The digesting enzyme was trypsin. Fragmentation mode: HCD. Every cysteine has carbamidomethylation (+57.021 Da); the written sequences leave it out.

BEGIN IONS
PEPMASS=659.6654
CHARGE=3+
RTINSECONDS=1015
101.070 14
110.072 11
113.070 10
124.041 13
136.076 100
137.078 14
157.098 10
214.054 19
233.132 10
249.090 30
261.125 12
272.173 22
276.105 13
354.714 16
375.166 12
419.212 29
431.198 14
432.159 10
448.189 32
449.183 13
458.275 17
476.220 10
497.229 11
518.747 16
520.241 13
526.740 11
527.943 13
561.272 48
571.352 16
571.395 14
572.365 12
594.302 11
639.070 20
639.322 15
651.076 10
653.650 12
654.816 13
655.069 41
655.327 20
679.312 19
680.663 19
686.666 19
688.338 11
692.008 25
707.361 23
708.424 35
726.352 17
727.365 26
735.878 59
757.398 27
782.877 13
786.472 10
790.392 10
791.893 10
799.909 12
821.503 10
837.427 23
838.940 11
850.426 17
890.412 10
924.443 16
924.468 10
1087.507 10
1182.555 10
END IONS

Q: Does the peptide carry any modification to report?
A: Negative.

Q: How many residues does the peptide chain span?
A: A total of 17 residues.

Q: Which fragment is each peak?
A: 272.173 -> y2+, 458.275 -> y4+, 571.352 -> y5+, 708.424 -> y6+, 354.714 -> y6++, 821.503 -> y7+, 707.361 -> y12++, 735.878 -> y13++, 799.909 -> y14++, 850.426 -> y15++, 727.365 -> y13-NH3++, 653.650 -> p-H2O+++, 101.070 -> Imm-Q, 110.072 -> Imm-H, 136.076 -> Imm-Y, 137.078 -> Imm-Y isotope

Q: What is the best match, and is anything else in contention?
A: YNTQGNSNNYLHLSVPR
Probability: 0.90
Next best: none

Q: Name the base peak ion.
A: m/z 136.076: Imm-Y, the immonium ion of tyrosine.

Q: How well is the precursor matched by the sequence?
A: Computed m/z 659.6573, giving +12.3 ppm error.

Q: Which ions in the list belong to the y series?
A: y2, y4, y5, y6, y7, y12, y13, y14 and y15.